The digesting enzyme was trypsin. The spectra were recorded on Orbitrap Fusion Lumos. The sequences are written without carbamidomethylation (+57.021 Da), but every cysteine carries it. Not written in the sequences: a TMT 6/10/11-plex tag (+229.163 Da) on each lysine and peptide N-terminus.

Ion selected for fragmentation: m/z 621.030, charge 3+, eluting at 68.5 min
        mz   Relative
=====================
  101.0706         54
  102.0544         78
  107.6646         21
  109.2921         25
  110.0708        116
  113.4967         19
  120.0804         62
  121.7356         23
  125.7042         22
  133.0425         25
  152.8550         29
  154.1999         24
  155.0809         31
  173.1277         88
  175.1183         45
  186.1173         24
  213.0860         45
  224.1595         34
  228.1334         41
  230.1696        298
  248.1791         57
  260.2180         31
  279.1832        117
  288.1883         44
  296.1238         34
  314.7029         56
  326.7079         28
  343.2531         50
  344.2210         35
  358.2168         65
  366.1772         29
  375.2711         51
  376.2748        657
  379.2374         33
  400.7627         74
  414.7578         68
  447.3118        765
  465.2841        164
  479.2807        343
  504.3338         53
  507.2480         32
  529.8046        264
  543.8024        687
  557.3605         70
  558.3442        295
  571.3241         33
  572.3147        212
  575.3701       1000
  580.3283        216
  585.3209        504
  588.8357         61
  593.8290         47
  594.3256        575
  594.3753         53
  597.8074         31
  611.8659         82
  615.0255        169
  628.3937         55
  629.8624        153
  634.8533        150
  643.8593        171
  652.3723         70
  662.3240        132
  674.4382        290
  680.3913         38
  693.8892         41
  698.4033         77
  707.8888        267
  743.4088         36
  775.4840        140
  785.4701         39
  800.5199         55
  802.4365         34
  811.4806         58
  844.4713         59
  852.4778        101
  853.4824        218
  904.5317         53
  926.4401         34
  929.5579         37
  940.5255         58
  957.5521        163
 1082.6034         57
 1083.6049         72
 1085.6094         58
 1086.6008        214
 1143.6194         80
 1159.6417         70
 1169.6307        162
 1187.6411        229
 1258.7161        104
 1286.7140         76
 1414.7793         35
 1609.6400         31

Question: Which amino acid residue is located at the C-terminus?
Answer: Lysine, written K.

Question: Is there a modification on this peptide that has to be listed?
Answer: Modifications to report: none.

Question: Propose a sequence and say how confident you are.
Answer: {"RLESLEETVQAK": "99%"}

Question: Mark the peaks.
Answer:
- Imm-Q, 101.0706
- Imm-E, 102.0544
- y2++, 224.1595
- internal VQ, 228.1334
- tag ion, 230.1696
- y3++, 288.1883
- b3++, 314.7029
- b4++, 358.2168
- y1, 376.2748
- y5-H2O++, 379.2374
- b5++, 414.7578
- y2, 447.3118
- b6++, 479.2807
- b7++, 543.8024
- y3-H2O, 557.3605
- y3-NH3, 558.3442
- y3, 575.3701
- b8-H2O++, 585.3209
- b8++, 594.3256
- precursor-H2O+++, 615.0255
- b3, 628.3937
- b9-H2O++, 634.8533
- b9++, 643.8593
- y4, 674.4382
- b4-NH3, 698.4033
- b10++, 707.8888
- b11++, 743.4088
- y5, 775.4840
- b5-NH3, 811.4806
- y6, 904.5317
- a6, 929.5579
- b6-NH3, 940.5255
- b6, 957.5521
- b7, 1086.6008
- a8, 1159.6417
- b8-H2O, 1169.6307
- b8, 1187.6411
- a9, 1258.7161
- b9, 1286.7140
- b10, 1414.7793